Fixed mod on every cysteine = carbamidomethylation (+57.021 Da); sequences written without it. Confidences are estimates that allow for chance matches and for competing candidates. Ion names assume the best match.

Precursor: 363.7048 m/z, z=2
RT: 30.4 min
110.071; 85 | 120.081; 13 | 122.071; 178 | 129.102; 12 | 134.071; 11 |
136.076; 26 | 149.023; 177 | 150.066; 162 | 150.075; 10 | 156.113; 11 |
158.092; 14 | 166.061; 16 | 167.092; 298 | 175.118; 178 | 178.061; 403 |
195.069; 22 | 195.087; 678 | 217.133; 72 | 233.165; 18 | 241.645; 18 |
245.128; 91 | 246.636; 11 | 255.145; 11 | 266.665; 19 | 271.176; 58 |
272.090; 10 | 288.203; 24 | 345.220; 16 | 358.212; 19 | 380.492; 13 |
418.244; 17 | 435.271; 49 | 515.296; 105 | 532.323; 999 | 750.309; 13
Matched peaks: 175.12 = y1 +R | 288.20 = y2 +L | 435.27 = y3 +F | 532.32 = y4 +P | 266.67 = y4(2+) | 195.09 = b2 +GH | 158.09 = y1-NH3 | 271.18 = y2-NH3 | 418.24 = y3-NH3 | 515.30 = y4-NH3 | 167.09 = a2 | 217.13 = int PF-CO | 245.13 = int PF | 358.21 = int PFL | 110.07 = immonium H | 120.08 = immonium F
Best match: GHPFLR (highly likely, 95%)
PTMs: none
Formula: C34H51N11O7
Monoisotopic mass: 725.3973 Da
Precursor error: -3.1 ppm
Bond coverage: 4 of 5
Source protein: Serotonin N-acetyltransferase (AANAT, Q16613)
Location: 197-202
Species: Homo sapiens
Residues the ladder does not order: G1-H2

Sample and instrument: Sample species: Homo sapiens. The proteins underwent trypsin digestion. Fragmentation was carried out by HCD.